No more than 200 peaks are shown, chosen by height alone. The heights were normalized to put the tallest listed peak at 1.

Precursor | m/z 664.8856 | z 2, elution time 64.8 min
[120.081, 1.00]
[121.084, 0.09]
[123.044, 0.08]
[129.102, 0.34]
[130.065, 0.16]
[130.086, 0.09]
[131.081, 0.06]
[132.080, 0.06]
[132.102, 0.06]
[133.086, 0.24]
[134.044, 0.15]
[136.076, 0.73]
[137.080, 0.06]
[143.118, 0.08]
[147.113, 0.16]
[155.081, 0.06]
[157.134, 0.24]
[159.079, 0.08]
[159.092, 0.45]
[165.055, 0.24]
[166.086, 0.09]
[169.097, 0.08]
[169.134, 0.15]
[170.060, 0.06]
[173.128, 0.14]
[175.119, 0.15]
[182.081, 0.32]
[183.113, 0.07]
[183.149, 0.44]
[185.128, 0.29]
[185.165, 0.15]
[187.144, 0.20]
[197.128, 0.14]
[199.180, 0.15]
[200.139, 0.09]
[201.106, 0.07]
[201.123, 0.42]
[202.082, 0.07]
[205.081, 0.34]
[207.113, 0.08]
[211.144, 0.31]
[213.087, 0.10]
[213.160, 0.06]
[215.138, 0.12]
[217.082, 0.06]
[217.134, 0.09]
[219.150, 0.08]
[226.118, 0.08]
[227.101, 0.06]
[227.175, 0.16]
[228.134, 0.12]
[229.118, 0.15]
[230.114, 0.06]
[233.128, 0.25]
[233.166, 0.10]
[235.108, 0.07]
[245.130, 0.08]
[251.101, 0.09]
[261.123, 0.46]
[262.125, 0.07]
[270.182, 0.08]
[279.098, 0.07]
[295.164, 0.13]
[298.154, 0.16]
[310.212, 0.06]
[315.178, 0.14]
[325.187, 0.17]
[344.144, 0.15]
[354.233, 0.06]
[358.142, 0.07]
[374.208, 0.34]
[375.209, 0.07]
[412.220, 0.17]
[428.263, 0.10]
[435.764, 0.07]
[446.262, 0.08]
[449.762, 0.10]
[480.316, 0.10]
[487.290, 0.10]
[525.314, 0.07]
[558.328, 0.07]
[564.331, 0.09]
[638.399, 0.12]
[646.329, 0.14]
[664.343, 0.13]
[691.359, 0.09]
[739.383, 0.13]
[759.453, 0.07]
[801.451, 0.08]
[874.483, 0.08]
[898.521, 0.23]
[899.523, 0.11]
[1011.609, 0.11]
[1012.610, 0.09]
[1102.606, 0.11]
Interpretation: WKLPIPYILAD
Estimated probability: 90%
Modifications: none
Formula: C67H101N13O15
Calculated mass: 1327.7540 Da
Taxon: Mus musculus
Neutral mass: 1327.757 Da
Termini: one end was not made by the enzyme
Fragment annotation: 136.076 = Y immonium, 159.092 = W immonium, 374.208 = internal IPY, 205.081 = y2, 898.521 = b7, 298.154 = b2-NH3, 134.044 = y1, 315.178 = b2, 638.399 = b5, 899.523 = b7 isotope, 1011.609 = b8, 428.263 = b3, 487.290 = internal IPYI, 449.762 = b7 2+, 691.359 = y6, 1012.610 = b8 isotope, 558.328 = internal PYILA, 525.314 = b4, 375.209 = internal IPY isotope, 137.080 = Y immonium isotope

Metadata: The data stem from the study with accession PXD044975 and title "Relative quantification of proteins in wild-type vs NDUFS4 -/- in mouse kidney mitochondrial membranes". The sample material stems from Mus musculus. Experimental condition: material: kidney mitochondrial membranes; genotype: wild type; health: healthy; time: age 4-5 weeks. Cleavage enzyme: trypsin. Data were collected with HCD fragmentation on Q Exactive HF.